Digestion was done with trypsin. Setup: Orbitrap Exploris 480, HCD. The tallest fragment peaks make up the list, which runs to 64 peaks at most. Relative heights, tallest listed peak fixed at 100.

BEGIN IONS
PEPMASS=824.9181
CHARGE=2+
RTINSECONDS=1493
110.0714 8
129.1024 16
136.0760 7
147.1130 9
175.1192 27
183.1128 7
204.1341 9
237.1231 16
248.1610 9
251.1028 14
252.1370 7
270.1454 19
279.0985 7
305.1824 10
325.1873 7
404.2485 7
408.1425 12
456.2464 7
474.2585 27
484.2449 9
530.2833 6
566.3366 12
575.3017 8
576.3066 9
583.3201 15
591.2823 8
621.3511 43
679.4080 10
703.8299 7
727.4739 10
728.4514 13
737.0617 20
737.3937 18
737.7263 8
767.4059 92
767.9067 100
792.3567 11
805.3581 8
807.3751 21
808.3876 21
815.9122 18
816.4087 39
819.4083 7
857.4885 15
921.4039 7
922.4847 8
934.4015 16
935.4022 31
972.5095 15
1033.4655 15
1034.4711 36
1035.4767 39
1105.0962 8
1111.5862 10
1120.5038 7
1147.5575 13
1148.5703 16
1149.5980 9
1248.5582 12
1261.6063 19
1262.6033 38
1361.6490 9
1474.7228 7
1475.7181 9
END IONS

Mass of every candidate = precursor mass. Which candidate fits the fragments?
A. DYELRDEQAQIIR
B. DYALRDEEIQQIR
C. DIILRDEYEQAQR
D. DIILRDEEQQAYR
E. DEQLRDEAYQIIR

Which one? A, DYELRDEQAQIIR. b and y ions matched in the spectrum: 14 for A, 5 for B, 4 for C, 3 for D and 6 for E.

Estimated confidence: confident
Interpreted peaks:
m/z 175.1192: y1
m/z 728.4514: y6
m/z 857.4885: y7
m/z 972.5095: y8
m/z 621.3511: y10++
m/z 767.4059: y12++
m/z 279.0985: b2
m/z 408.1425: b3
m/z 792.3567: b6
m/z 921.4039: b7
m/z 1120.5038: b9
m/z 1248.5582: b10
m/z 1361.6490: b11
m/z 1474.7228: b12
m/z 1111.5862: y9-NH3
m/z 251.1028: a2
m/z 815.9122: parent-H2O++
m/z 816.4087: parent-NH3++
m/z 136.0760: imm(Y)
m/z 767.9067: y12++ iso1
m/z 1475.7181: b12 iso1